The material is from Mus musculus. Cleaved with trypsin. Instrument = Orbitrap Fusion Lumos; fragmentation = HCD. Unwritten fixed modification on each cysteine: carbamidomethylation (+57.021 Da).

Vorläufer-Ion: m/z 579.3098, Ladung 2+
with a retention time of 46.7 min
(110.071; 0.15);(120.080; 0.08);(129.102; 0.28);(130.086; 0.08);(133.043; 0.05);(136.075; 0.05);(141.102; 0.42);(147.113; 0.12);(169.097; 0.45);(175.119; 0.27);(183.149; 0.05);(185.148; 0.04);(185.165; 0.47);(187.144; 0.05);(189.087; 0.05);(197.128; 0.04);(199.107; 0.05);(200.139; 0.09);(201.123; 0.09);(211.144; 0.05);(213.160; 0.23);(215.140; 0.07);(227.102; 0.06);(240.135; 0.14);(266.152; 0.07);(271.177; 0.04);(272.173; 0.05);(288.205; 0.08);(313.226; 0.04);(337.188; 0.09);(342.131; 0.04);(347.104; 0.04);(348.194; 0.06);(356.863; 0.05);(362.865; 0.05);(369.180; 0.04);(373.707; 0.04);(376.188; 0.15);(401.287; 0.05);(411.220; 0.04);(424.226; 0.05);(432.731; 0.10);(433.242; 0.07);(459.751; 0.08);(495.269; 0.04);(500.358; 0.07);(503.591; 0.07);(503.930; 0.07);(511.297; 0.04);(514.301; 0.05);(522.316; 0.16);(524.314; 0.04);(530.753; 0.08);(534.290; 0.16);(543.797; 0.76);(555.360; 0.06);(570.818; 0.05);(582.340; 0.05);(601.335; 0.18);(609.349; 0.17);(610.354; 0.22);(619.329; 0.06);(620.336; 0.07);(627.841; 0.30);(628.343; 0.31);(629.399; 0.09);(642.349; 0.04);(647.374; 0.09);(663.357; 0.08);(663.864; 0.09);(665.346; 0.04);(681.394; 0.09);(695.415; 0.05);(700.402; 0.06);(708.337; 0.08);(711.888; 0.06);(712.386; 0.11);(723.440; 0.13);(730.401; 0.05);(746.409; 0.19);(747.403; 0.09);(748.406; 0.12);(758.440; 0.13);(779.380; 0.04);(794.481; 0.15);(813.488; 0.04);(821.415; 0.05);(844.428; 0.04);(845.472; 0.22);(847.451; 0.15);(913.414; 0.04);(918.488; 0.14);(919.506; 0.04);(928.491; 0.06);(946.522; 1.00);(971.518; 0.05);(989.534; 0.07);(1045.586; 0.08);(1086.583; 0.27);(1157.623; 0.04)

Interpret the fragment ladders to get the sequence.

The precursor's neutral mass is 1156.605 Da, given m/z 579.3098 and charge 2+.

Here is the y series, read from the C-terminus and starting from water plus a proton (19.018):
y1 175.119: +156.101 = R
y? 522.316: +347.197 = a gap, not read here
y? 609.349: +87.033 = S
y? 746.409: +137.060 = H
y? 847.451: +101.042 = T
y? 918.488: +71.037 = A
y? 989.534: +71.046 = A
y? 1086.583: +97.049 = P
From: last y ion; to: whole peptide (MH+); difference: 71.03 = A

b series, read from the N-terminus, beginning at a proton (1.007):
b2 169.097: +168.090 = perhaps A + P (order unknown)
b3 240.135: +71.038 = A

What the steps support is APAATHS(347.197 Da)R; they leave the rest open.

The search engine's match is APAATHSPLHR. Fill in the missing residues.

347.197: PLH, 347.196 by calculation
Total: 1156.610 Da calculated, 1156.605 Da from the precursor.

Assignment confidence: 98%
Peak annotations: immonium H (110.071), a2 (141.102), b2 (169.097), y1 (175.119), b3 (240.135), y6++ (373.707), y7++ (424.226), y8++ (459.751), y9++ (495.269), y4 (522.316), y10++ (543.797), y5 (609.349), y6 (746.409), y7 (847.451), y8 (918.488), y9-H2O (971.518), y9 (989.534), y10 (1086.583), precursor (1157.623)